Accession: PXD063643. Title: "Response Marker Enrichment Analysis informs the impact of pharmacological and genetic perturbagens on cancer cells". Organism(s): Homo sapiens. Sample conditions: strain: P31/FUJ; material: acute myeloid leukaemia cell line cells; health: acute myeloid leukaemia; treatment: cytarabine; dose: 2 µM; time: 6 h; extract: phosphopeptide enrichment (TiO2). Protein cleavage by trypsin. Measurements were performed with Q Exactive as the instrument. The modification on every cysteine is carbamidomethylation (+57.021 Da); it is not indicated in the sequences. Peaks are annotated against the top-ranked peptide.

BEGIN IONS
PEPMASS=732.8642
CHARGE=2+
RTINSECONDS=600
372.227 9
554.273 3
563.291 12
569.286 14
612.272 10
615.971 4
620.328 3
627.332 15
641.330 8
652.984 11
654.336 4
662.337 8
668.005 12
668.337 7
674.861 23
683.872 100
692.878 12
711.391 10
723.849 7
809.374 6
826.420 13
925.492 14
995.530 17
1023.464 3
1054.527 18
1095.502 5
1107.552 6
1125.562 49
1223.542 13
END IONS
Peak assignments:
y3 372.227
y6 809.374
y8 1023.464
y10 1223.542
y10^2 612.272
y6-H3PO4 711.391
y7-H3PO4 826.420
y8-H3PO4 925.492
y9-H3PO4 1054.527
y10-H3PO4 1125.562
y10-H3PO4^2 563.291
y11-H3PO4^2 627.332
b9-H3PO4 995.530
precursor-H3PO4^2 683.872
precursor-H2O^2 723.849
First choice: LKAEVDNRS[Phospho]PQK
ID confidence: near certain, 99%
Modified residues: phosphorylation on S9; Formula: C58H102N19O23P; Mass error: +0.3 ppm; Explained intensity: 71%; Protein match: ORC ubiquitin ligase 1 (OBI1, Q5W0B1); Position in protein: 202-213; Protein's organism: Homo sapiens; Neutral mass: 1463.714 Da; Order not shown by the fragments: L1-K2, A3-E4, V5-D6, N7-S9, P10-K12